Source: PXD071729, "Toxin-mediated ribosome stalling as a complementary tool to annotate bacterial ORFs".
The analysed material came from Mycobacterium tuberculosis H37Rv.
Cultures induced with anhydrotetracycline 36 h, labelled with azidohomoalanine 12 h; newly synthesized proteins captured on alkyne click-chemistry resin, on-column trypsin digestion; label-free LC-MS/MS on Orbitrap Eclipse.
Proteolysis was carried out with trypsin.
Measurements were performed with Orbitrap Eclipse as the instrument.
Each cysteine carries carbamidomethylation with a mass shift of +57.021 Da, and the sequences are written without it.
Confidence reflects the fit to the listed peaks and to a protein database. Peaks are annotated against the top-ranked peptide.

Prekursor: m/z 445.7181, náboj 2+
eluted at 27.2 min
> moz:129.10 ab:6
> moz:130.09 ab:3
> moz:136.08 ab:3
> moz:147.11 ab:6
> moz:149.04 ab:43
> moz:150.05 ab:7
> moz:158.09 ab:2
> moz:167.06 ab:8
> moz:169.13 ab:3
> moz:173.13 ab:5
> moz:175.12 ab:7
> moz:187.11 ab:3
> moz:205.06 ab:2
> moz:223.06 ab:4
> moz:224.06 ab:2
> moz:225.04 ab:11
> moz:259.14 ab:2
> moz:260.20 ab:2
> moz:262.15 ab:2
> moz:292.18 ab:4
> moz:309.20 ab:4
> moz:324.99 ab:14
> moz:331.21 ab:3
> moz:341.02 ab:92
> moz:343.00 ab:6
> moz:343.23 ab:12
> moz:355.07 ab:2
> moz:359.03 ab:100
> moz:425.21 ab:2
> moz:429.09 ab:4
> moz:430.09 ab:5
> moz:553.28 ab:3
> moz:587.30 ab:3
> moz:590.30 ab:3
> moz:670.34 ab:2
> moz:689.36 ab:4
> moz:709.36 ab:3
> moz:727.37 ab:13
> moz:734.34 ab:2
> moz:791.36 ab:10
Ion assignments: y1 = 147.11, y3 = 343.23, y5 = 587.30, y6 = 734.34, y7 = 791.36, y1-NH3 = 130.09, y6-CH4SO = 670.34, y7-CH4SO = 727.37, a2 = 129.10
What it could be:
#1 VGM[Oxidation]EDPVK [90%]
PTMs: oxidation on M3
Elemental formula: C37H63N9O14S
Calculated monoisotopic mass: 889.4215 Da
Error: +0.1 ppm
Matched intensity: 14%
Cleavages seen: 5 of 7
From protein: ESX-1 secretion system protein EccCa1 (eccCa1, P9WNB3)
Species: Mycobacterium tuberculosis